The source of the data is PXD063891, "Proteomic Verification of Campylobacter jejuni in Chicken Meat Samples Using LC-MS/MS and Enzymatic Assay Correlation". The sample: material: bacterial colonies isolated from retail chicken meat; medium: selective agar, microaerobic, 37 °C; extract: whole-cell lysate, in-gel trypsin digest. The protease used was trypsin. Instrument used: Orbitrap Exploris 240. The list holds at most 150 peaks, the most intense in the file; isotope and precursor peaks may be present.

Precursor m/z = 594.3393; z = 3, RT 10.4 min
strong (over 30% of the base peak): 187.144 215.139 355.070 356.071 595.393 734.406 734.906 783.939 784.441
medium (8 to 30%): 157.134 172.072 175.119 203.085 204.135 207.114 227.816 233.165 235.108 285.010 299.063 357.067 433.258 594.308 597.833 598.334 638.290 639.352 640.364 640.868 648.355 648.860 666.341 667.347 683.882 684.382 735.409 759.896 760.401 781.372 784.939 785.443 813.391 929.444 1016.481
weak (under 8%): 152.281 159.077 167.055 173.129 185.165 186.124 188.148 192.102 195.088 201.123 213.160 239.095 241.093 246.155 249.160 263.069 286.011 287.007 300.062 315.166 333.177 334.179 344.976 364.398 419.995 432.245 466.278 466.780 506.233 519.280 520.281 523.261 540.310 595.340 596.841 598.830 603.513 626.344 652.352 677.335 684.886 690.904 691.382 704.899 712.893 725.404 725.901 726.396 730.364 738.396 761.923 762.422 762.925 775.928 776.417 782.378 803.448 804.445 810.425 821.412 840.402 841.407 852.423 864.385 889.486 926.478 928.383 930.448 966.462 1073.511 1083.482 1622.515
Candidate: TLVTSSIVDRVVAAHGR
Est. probability: 99%
Other contenders: none
PTMs: none | Calculated monoisotopic mass: 1779.9955 Da | Precursor error: +0.3 ppm | Matched intensity: 43% | Order not shown by the fragments: T1-L2, S6-I7, V8-D9, R10-G16
Identified fragments:
- y1, 175.119
- y8++, 433.258
- y10++, 540.310
- y12++, 640.364
- y13++, 683.882
- y14++, 734.406
- y15++, 783.939
- b2, 215.139
- y14-H2O++, 725.404
- a2, 187.144
- a2 M+1, 188.148
- y13++ M+1, 684.382
- y13++ M+2, 684.886
- y14-H2O++ M+1, 725.901
- y14-H2O++ M+2, 726.396
- y14++ M+1, 734.906
- y14++ M+2, 735.409
- y15++ M+1, 784.441
- y15++ M+2, 784.939
- y15++ M+3, 785.443